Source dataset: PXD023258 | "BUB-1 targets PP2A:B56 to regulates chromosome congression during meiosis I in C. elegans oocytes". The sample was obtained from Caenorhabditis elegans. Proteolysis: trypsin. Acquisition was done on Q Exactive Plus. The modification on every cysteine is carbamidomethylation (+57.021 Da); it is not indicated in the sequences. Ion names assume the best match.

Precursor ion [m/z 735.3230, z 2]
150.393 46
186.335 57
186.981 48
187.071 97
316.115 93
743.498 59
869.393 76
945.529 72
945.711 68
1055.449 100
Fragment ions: 869.393 is y7, 1055.449 is y9, 187.071 is b2, 316.115 is b3
First choice: GEEVGETCGYNVR (prob. 0.90)
Mods: only the fixed ones
Formula: C59H92N18O24S
Calculated mass: 1468.6253 Da
Error: +4.2 ppm
Share of listed intensity explained: 51%
Cleavages seen: 4 of 12
From protein: ATP-dependent RNA helicase A (rha-1, Q22307)
Protein positions: 455-467
Order taken from the database: G1-E2, G5-E6, T7-R13